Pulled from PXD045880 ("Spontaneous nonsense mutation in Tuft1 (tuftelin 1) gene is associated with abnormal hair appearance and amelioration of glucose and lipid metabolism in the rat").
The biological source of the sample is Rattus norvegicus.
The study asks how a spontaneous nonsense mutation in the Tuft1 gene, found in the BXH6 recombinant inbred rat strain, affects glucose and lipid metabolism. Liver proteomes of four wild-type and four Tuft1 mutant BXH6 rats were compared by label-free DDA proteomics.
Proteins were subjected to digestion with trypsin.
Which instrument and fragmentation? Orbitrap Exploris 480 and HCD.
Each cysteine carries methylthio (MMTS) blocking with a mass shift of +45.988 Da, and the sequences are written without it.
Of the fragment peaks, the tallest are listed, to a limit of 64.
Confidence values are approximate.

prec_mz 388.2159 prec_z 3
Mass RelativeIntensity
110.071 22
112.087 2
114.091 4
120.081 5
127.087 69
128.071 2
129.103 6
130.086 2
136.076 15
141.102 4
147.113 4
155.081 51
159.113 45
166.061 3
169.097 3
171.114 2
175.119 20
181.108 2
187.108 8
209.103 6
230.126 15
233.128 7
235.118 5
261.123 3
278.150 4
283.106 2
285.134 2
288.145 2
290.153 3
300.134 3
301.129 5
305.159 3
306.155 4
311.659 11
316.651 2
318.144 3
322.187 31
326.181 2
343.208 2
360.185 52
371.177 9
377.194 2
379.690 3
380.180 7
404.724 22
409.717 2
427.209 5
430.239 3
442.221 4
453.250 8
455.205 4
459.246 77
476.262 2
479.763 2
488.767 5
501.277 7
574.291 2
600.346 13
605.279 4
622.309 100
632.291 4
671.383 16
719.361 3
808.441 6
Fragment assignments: 175.119 is y1 +R, 343.208 is y3 +PA, 430.239 is y4 +S, 501.277 is y5 +A, 600.346 is y6 +V, 671.383 is y7 +A, 808.441 is y8 +H, 404.724 is y8++, 453.250 is y9++ +P, 488.767 is y10++ +A, 187.108 is b2 +SV, 459.246 is b10++, 326.181 is y3-NH3, 479.763 is y10-H2O++, 169.097 is b2-H2O, 159.113 is a2, 306.155 is internal APH, 377.194 is internal APHA, 476.262 is internal PHAVA, 110.071 is imm(H), 112.087 is imm(R-NH3)
Rank 1: SVAPHAVASPAR - very high, 99%
Mods: none
Molecular formula: C50H83N17O15
Intensity explained: 36%
Bond coverage: 10 of 11
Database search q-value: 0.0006
Protein: Apolipoprotein A-V (Apoa5, Q9QUH3)
Residues: 207-218
Protein's organism: Rattus norvegicus
Neutral mass: 1161.626 Da
Order taken from the database: S1-V2